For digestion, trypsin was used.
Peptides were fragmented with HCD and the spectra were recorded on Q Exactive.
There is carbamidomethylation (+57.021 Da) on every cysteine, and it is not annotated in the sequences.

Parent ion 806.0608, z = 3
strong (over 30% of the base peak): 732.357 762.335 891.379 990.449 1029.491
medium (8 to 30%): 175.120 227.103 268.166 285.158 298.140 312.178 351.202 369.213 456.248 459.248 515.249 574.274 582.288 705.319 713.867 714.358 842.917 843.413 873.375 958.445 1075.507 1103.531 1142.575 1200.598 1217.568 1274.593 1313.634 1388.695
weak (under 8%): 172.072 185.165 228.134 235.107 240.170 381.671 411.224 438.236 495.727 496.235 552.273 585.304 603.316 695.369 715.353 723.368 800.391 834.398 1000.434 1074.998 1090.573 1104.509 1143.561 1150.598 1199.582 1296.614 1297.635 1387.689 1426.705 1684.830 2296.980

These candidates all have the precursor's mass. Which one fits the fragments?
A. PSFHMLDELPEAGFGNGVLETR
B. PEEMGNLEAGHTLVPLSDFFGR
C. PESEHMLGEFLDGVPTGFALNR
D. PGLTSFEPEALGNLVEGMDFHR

Pick D, PGLTSFEPEALGNLVEGMDFHR.

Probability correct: 0.99
Peak annotations: y1 +R = 175.120, y2 +H = 312.178, y3 +F = 459.248, y4 +D = 574.274, y5 +M = 705.319, y6 +G = 762.335, y6 2+ = 381.671, y7 +E = 891.379, y8 +V = 990.449, y8 2+ = 495.727, y9 +L = 1103.531, y9 2+ = 552.273, y10 +N = 1217.568, y11 +G = 1274.593, y12 +L = 1387.689, y15 +PEA = 1684.830, y15 2+ = 842.917, y19 2+ = 1074.998, b3 +PGL = 268.166, b4 +T = 369.213, b5 +S = 456.248, b6 +F = 603.316, b7 +E = 732.357, b9 +PE = 958.445, b10 +A = 1029.491, b11 +L = 1142.575, b12 +G = 1199.582, b13 +N = 1313.634, b14 +L = 1426.705, y7-H2O = 873.375, y15-NH3 2+ = 834.398, b4-H2O = 351.202, b5-H2O = 438.236, b6-H2O = 585.304, b7-H2O = 714.358, b13-NH3 = 1296.614, a3 = 240.170, precursor-NH3 3+ = 800.391, internal-GN = 172.072, internal-EP = 227.103, internal-NL = 228.134, internal-SF = 235.107, internal-LGN = 285.158, internal-PEA = 298.140, internal-PEAL = 411.224, internal-PEALGN = 582.288, y15 2+ iso1 = 843.413, y19 2+ iso1 = 1075.507, y12 iso1 = 1388.695